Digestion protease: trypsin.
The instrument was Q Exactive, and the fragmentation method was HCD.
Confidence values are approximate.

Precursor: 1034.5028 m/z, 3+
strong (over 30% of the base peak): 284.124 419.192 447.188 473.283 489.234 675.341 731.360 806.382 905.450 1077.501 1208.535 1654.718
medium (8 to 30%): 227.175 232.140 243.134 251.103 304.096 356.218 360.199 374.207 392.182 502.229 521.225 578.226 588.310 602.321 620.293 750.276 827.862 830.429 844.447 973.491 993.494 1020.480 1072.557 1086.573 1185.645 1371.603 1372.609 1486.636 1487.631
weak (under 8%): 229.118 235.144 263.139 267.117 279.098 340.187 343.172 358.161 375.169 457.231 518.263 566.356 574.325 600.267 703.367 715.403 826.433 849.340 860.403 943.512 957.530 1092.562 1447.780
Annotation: y2 (232.140) | y3 (360.199) | y4 (473.283) | y5 (588.310) | y6 (675.341) | y7 (806.382) | y8 (905.450) | y9 (1020.480) | y10 (1077.501) | y11 (1208.535) | y12 (1371.603) | y13 (1486.636) | y15 (1654.718) | y15 2+ (827.862) | b2 (227.175) | b3 (356.218) | b5 (566.356) | b7 (844.447) | b8 (957.530) | b9 (1086.573) | b10 (1185.645) | b12 (1447.780) | y3-NH3 (343.172) | y9-NH3 2+ (502.229) | b7-H2O (826.433) | int DL (229.118) | int VY-CO (235.144) | int LE (243.134) | int YD-CO (251.103) | int VY (263.139) | int YD (279.098) | int PAD (284.124) | int MGD (304.096) | int LEP (340.187) | int DLE (358.161) | int PIY (374.207) | int IYD (392.182) | int PADY (447.188) | int DLEV (457.231) | int PIYD (489.234) | int YDLE (521.225) | int PADYM (578.226) | int PIYDL (602.321) | int PIYDLE (731.360) | y12 isotope (1372.609) | y13 isotope (1487.631)
Candidate peptides:
* ILEPIYDLEVYVPADYMGDVMSDLQGR (70%)
* ILEPIYDLEVYVPADFM[Oxidation]GDVMSDLQGR (25%)
The fragments do not clearly separate these candidates.